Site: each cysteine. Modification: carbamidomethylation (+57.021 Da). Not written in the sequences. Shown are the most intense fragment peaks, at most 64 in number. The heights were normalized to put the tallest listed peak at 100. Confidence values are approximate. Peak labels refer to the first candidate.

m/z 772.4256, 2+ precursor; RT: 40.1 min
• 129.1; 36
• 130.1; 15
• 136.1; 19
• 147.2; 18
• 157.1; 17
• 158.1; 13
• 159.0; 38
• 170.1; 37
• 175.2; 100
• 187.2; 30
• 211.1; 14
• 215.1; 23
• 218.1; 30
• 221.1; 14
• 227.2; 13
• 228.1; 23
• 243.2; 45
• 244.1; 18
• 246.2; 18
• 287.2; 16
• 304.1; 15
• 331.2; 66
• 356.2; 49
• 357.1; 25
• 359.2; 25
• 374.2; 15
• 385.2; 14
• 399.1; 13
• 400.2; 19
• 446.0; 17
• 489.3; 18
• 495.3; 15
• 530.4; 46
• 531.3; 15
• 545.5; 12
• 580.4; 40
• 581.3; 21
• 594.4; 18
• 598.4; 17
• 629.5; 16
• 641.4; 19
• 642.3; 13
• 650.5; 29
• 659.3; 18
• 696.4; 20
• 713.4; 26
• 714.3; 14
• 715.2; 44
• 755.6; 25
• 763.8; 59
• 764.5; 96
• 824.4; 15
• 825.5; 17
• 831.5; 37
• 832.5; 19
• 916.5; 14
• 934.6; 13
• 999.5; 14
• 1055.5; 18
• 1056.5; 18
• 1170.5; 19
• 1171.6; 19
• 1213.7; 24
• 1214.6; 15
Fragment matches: 175.2: y1+; 763.8: precursor-H2O++; 530.4: y9++; 580.4: b5-H2O+; 831.5: y7+; 129.1: a1+; 713.4: b6+; 357.1: b3+; 359.2: y3+; 228.1: b2+; 696.4: b6-NH3+; 832.5: y7+ isotope; 594.4: y10++; 598.4: b5+; 157.1: y1-H2O+; 714.3: b6+ isotope; 211.1: b2-NH3+
Proposed peptide: RAEKLDTLEEALR (high)
Formula: C65H114N20O23 | Precursor error: +0.0 ppm | Cleavages seen: 7 of 12 | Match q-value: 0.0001 | Source protein: 3-hydroxyisobutyryl-CoA hydrolase (echA9, I7GDU3) | Protein positions: 274-286 | Residues whose order the peaks leave open: R1-A2, T7-E10, A11-L12

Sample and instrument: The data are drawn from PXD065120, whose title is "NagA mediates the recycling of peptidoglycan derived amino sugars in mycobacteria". The material is from Mycolicibacterium smegmatis. Recorded for this sample: material: whole cells; medium: Middlebrook 7H9; time: mid-exponential phase (OD600 0.8); genotype: nagA deletion mutant. The protein sample was treated with trypsin for digestion. Source instrument: Orbitrap Fusion. Fragments were measured at unit resolution, so match them within 0.5 m/z.